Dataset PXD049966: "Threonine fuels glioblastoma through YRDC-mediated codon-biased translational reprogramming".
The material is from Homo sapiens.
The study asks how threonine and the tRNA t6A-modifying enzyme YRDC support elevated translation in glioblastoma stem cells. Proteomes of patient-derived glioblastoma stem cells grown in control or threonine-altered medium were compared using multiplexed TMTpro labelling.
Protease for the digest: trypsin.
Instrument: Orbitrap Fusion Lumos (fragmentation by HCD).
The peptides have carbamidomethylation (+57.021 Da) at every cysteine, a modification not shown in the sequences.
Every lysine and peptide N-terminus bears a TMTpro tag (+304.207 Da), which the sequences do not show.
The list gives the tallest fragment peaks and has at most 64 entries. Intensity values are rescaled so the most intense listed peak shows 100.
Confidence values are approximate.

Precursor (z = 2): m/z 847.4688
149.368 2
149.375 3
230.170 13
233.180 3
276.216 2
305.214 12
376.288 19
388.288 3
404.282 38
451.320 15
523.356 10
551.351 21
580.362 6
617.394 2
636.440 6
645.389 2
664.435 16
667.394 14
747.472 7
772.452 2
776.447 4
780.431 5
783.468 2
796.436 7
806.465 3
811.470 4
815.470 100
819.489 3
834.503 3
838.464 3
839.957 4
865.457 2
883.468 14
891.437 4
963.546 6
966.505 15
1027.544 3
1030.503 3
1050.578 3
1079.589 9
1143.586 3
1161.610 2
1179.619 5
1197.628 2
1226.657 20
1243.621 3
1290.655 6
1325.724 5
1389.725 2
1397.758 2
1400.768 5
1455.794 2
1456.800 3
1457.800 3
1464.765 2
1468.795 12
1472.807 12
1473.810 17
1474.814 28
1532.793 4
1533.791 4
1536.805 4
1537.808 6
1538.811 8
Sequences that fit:
1. VFLM[Oxidation]SESEK (confidence 0.99)
Formula: C63[13C]14H126N12[15N]4O23S; Theoretical neutral mass: 1692.9254 Da; Mass error: -1.4 ppm; Explained intensity: 68%; Neutral mass: 1692.923 Da; Residues the ladder does not order: none
Assignments: y1 = 451.320, y2 = 580.362, y3 = 667.394, y4 = 796.436, y5 = 883.468, y6 = 1030.503, y7 = 1143.586, y8 = 1290.655, b1 = 404.282, b2 = 551.351, b3 = 664.435, b4 = 811.470, b6 = 1027.544, b8 = 1243.621, y5-H2O = 865.457, y6-CH4SO = 966.505, y7-CH4SO = 1079.589, y8-CH4SO = 1226.657, b4-CH4SO = 747.472, b5-CH4SO = 834.503, b6-CH4SO = 963.546, b7-CH4SO = 1050.578, b8-CH4SO = 1179.619, a1 = 376.288, a2 = 523.356, a3 = 636.440, precursor-CH4SO^2+ = 815.470, precursor-H2O^2+ = 838.464, tag ion = 305.214